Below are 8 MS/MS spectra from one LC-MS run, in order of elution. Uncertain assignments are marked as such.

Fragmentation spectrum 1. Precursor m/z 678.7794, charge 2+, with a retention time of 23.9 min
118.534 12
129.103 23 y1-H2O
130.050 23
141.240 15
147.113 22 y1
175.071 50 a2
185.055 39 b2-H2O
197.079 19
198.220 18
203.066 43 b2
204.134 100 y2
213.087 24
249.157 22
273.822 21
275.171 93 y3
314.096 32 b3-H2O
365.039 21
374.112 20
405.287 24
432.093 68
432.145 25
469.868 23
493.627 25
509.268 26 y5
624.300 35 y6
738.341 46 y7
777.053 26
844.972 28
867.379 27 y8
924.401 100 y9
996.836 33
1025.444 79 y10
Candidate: DSETGENDSFAGK
Confidence: 0.99
PTMs: none
Elemental formula: C54H81N15O26
Backbone bonds with an ion: 10 of 12
Protein match: WD repeat-containing protein 1 (WDR1, O75083)
Taxon: Homo sapiens

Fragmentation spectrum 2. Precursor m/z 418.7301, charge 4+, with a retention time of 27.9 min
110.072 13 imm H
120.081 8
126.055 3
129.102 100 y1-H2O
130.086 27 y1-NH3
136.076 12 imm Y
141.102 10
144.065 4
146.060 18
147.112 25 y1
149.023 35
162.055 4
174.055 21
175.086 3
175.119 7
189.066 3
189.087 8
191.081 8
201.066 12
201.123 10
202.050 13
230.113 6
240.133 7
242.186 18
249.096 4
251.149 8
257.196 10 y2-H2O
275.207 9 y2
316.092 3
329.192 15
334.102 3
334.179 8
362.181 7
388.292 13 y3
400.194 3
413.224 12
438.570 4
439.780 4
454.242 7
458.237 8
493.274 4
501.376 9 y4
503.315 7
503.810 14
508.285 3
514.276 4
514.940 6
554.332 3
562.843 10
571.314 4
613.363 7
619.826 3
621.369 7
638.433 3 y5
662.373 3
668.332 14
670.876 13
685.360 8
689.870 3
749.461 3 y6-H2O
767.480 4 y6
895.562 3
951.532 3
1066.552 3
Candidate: Q[+0.9840]DKYLQQEHIIKK
Confidence: 0.75
Other candidates: QDKYLQ[+0.9840]QEHIIKK (0.10); QDKYLQQ[+0.9840]EHIIKK (0.10)
Same sequence; the site is what is uncertain.
Protein match: Coiled-coil domain-containing protein 186 (CCDC186, Q7Z3E2)
Taxon: Homo sapiens

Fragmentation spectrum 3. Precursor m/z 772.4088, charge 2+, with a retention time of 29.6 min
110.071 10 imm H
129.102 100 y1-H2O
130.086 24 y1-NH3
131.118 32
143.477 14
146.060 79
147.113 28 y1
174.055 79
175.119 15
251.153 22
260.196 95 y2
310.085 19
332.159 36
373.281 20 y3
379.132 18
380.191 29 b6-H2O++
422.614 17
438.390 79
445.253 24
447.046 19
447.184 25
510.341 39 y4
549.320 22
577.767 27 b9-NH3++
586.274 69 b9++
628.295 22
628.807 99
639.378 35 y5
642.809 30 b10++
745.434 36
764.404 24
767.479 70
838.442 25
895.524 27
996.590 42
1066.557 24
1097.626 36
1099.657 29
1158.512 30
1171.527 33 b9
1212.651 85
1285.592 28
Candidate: QDKYLQ[+0.9840]QEHIIK
Confidence: 0.50
Other candidates: QDKYLQQ[+0.9840]EHIIK (0.40)
Same sequence; the site is what is uncertain.
Protein match: Coiled-coil domain-containing protein 186 (CCDC186, Q7Z3E2)
Taxon: Homo sapiens

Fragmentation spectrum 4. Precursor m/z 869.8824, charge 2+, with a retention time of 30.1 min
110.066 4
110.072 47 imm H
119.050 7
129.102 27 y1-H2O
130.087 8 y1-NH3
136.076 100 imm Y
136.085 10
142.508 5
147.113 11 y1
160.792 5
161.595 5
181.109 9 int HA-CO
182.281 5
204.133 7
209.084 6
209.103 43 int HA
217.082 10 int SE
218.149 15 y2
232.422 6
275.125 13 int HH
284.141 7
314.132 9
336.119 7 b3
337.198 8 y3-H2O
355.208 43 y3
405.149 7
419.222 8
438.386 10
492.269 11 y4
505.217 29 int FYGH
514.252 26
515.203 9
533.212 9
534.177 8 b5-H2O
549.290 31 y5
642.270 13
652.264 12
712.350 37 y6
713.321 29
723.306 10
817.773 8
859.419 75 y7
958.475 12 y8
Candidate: DGYSENNVFYGHHAK at M+1
Confidence: 0.90
PTMs: none
Elemental formula: C77H104N22O25
Backbone bonds with an ion: 9 of 14
Protein match: WD repeat-containing protein 1 (WDR1, O75083)
Taxon: Homo sapiens

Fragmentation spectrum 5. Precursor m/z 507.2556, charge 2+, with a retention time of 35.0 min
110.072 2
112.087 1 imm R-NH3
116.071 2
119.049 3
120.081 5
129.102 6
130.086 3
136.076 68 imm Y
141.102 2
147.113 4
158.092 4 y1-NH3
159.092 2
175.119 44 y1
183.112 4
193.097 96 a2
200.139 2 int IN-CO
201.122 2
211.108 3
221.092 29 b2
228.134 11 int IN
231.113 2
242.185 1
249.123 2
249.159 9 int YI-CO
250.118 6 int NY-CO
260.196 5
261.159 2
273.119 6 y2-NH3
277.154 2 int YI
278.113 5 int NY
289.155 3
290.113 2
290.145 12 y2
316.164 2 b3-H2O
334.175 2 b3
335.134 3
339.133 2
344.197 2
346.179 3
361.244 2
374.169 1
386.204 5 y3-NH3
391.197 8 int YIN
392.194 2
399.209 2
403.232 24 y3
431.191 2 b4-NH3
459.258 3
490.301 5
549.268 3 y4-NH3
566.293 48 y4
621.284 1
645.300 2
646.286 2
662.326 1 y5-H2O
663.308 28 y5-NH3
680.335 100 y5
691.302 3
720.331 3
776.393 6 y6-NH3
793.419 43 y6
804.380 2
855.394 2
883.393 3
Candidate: GYINYLDR
Confidence: 0.99
PTMs: none
Elemental formula: C46H68N12O14
Backbone bonds with an ion: 6 of 7
Protein match: WD repeat-containing protein 1 (WDR1, O75083)
Taxon: Homo sapiens

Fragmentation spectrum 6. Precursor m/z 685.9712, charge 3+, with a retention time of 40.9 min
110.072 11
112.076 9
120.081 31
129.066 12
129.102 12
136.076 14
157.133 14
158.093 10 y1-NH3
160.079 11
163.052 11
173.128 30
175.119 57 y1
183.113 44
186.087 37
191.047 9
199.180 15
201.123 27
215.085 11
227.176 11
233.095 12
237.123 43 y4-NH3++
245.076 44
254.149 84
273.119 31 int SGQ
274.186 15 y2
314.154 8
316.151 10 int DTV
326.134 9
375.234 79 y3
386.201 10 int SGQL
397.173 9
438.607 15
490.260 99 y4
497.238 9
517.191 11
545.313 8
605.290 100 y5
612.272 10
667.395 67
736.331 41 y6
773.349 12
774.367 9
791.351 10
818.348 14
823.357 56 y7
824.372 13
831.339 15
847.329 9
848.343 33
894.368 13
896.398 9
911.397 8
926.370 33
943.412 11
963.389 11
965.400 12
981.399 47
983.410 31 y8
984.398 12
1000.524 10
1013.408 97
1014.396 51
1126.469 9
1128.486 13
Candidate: [+43.0058]-TVDESGQLISC[+57.0215]SMDDTVR
Confidence: 0.90
PTMs: carbamylation on the N-terminus and carbamidomethylation on C11
Elemental formula: C80H134N24O35S2
Backbone bonds with an ion: 8 of 17
Protein match: WD repeat-containing protein 1 (WDR1, O75083)
Taxon: Homo sapiens

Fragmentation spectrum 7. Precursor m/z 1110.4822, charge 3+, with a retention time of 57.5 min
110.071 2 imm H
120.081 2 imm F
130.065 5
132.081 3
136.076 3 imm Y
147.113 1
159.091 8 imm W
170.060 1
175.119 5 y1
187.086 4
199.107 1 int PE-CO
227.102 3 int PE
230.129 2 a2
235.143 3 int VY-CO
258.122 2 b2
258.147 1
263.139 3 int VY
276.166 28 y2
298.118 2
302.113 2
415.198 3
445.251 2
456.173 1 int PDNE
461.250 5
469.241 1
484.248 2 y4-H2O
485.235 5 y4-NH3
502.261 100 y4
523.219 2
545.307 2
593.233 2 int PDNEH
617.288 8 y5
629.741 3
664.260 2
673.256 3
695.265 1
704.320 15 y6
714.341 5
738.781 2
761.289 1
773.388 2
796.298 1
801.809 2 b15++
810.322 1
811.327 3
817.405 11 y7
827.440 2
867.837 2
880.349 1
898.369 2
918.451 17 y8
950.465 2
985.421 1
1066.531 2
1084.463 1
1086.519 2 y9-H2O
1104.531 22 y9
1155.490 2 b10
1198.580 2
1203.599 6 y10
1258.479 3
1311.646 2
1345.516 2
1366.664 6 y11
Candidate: AWSPDNEHFASGGMDMMVYVWTLSDPETR
Confidence: 0.98
PTMs: none
Elemental formula: C146H209N37O47S3
Backbone bonds with an ion: 13 of 28
Protein match: WD repeat-containing protein 1 (WDR1, O75083)
Taxon: Homo sapiens

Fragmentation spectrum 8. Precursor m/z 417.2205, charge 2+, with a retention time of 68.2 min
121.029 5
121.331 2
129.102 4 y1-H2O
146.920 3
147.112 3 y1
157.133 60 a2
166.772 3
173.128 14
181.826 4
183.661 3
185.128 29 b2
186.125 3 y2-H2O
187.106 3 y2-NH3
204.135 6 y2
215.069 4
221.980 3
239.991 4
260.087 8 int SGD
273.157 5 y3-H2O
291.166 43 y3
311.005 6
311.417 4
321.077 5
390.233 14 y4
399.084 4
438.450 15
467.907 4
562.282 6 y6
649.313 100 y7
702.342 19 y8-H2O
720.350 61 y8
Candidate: IASGDVSGK
Confidence: 0.99
PTMs: none
Elemental formula: C34H60N10O14
Backbone bonds with an ion: 7 of 8
Protein match: WD repeat-containing protein 1 (WDR1, O75083)
Taxon: Homo sapiens

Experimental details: This sample is of Homo sapiens origin. Fragmentation mode: HCD.